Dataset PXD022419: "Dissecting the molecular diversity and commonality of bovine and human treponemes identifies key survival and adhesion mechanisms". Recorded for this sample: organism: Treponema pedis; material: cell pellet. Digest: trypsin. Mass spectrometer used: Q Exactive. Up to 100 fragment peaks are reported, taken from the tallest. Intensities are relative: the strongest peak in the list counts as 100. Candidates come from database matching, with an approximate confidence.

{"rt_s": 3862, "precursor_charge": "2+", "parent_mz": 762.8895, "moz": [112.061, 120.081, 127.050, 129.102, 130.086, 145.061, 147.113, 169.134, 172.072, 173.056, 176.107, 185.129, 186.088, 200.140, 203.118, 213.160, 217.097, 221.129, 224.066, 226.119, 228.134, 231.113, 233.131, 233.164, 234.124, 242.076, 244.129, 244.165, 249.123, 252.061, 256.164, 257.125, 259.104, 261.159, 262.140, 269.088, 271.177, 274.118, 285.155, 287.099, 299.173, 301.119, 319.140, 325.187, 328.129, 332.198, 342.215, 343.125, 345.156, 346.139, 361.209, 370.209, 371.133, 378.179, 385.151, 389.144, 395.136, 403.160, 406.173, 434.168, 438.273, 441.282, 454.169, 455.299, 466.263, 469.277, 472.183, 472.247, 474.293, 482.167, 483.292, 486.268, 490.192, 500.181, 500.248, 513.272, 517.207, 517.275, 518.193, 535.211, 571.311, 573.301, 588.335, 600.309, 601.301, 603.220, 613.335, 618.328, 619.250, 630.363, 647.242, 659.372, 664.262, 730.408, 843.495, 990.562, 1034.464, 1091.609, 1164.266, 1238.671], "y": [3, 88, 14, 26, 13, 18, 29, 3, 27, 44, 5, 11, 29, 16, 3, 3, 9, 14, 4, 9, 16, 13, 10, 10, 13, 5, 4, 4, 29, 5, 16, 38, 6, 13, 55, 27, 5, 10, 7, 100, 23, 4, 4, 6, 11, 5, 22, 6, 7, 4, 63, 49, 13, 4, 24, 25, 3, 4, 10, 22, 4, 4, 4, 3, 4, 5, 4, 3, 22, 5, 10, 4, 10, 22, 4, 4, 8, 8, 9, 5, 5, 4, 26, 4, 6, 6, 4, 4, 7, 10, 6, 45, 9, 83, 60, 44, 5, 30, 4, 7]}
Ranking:
1) DGNFTFLAANIVDK	secure, 99%
Monoisotopic mass: 1523.7620 Da | Explained intensity: 74% | Cleavages seen: 12 of 13 | Neutral mass: 1523.764 Da | Order not shown by the fragments: D1-G2
Assigned peaks: 147.113 = y1+, 262.140 = y2+, 361.209 = y3+, 474.293 = y4+, 588.335 = y5+, 659.372 = y6+, 730.408 = y7+, 843.495 = y8+, 990.562 = y9+, 1091.609 = y10+, 1238.671 = y11+, 173.056 = b2+, 287.099 = b3+, 434.168 = b4+, 535.211 = b5+, 129.102 = y1-H2O+, 130.086 = y1-NH3+, 244.129 = y2-H2O+, 571.311 = y5-NH3+, 269.088 = b3-H2O+, 517.207 = b5-H2O+, 518.193 = b5-NH3+, 1034.464 = b10-NH3+, 145.061 = a2+, 259.104 = a3+, 406.173 = a4+, 172.072 = internal-GN, 185.129 = internal-LA, 186.088 = internal-AN, 200.140 = internal-NI-CO, 213.160 = internal-IV, 221.129 = internal-FT-CO, 228.134 = internal-NI, 231.113 = internal-FT-H2O, 233.164 = internal-FL-CO, 249.123 = internal-FT, 256.164 = internal-LAA, 257.125 = internal-AAN, 261.159 = internal-FL, 299.173 = internal-ANI, 319.140 = internal-GNF, 332.198 = internal-FLA, 370.209 = internal-LAAN, 120.081 = immonium F